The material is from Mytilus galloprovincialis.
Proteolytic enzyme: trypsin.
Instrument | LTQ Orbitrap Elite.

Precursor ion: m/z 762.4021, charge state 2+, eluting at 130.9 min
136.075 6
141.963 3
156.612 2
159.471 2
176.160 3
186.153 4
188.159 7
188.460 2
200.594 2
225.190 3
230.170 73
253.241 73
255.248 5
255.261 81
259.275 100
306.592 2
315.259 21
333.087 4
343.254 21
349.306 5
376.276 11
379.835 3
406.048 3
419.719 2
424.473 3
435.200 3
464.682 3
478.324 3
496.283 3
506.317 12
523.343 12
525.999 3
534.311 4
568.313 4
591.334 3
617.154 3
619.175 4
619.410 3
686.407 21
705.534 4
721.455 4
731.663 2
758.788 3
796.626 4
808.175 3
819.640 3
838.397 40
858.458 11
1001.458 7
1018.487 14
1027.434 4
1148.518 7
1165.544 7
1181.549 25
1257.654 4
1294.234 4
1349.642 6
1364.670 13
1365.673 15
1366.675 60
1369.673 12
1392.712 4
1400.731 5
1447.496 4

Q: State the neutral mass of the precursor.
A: 1522.790 Da [(m/z − 1.00728) × 2].

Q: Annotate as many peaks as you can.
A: 376.276 = y1; 523.343 = y2; 686.407 = y3; 858.458 = y5; 1018.487 = y6; 1181.549 = y7; 343.254 = b1; 506.317 = b2; 838.397 = b5; 1001.458 = b6; 1148.518 = b7; 315.259 = a1; 478.324 = a2; 333.087 = internal C(cam)GD; 136.075 = imm. Y; 230.170 = intact tag

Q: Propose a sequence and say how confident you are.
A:
  (tmt)-IYC(cam)GDYFK(tmt) (prob. 99%)